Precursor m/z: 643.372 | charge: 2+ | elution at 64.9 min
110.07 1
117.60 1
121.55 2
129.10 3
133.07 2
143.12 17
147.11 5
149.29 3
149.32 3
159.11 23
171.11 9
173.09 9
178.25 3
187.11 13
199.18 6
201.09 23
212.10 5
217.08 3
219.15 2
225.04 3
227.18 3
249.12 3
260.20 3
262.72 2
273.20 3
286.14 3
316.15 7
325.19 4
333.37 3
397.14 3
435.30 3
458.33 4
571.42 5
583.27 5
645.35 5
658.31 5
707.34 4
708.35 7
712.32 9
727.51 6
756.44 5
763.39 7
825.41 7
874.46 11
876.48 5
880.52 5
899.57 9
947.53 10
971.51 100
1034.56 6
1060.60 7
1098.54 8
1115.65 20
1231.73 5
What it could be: {"AVDTGDGVLLVVK": "99%"}
Mods: none | Elemental formula: C57H100N14O19 | Share of listed intensity explained: 19% | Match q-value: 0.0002 | Neutral mass: 1284.729 Da | Stretches of unproven order: A1-V2, G5-D6, G7-V8, L10-V12
Matched peaks: y1 +K at 147.11 | y4 +LVV at 458.33 | y5 +L at 571.42 | y7 +GV at 727.51 | y9 +GD at 899.57 | y11 +DT at 1115.65 | b2 +AV at 171.11 | b3 +D at 286.14 | y1-H2O at 129.10 | a2 at 143.12

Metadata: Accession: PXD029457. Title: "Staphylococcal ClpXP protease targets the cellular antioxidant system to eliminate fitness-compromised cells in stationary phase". The sample is from Staphylococcus aureus. Protease for the digest: trypsin. Source instrument: Orbitrap Fusion Lumos.